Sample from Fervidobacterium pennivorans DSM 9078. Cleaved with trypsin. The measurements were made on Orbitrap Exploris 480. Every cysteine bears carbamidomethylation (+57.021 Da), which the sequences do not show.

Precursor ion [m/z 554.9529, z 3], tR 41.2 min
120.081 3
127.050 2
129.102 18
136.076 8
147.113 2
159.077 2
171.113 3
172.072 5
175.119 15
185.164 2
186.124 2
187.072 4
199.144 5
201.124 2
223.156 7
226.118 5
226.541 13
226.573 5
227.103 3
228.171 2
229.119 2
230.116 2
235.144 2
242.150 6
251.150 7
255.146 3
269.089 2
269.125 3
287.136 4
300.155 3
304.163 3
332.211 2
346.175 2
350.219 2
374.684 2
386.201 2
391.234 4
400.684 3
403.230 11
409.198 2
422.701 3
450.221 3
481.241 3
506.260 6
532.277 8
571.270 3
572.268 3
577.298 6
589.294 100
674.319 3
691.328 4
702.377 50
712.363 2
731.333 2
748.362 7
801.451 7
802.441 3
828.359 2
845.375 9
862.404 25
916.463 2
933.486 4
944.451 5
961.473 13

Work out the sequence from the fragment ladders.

The precursor has m/z 554.9529 and charge 3+, which gives a neutral mass of 1661.837 Da.

From the C-terminus, the y series, with water plus one proton (19.018) as its origin:
y1 175.119: +156.101 = R
y2 304.163: +129.044 = E
y3 403.230: +99.067 = V
y4 532.277: +129.047 = E
y5 589.294: +57.017 = G
y6 702.377: +113.083 = L/I
y7 801.451: +99.074 = V
Mass difference, last y ion to MH+: 861.39 = unidentified residues

b ladder (N-terminus first), start = proton (1.007):
b2 228.171: +227.164 = maybe K + V; order not shown
b3 391.234: +163.063 = Y
b4 506.260: +115.026 = D
b5 577.298: +71.038 = A
b7 748.362: +171.064 = maybe G + N; order not shown
b8 862.404: +114.042 = N
b9 961.473: +99.069 = V

Partial sequence: (227.164 Da)YDA(171.064 Da)NVLGEVER. Each L may be isoleucine.

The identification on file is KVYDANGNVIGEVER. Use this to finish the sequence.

KV accounts for the 227.164 gap (calc. 227.163).
NG accounts for the 171.064 gap (calc. 171.064).
The whole peptide comes to 1661.837 Da, against 1661.837 measured.

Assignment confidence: 0.99
What each peak is:
136.076,imm Y
159.077,int. DA-CO
171.113,int. IG
172.072,int. NG
175.119,y1
187.072,int. DA
201.124,int. EV-CO
228.171,b2
229.119,int. EV
287.136,y2-NH3
300.155,int. IGE
304.163,y2
346.175,b6++
374.684,b7++
386.201,y3-NH3
391.234,b3
403.230,y3
422.701,b8-H2O++
481.241,b9++
506.260,b4
532.277,y4
572.268,y5-NH3
577.298,b5
589.294,y5
674.319,b6-NH3
702.377,y6
731.333,b7-NH3
748.362,b7
801.451,y7
845.375,b8-NH3
862.404,b8
944.451,b9-NH3
961.473,b9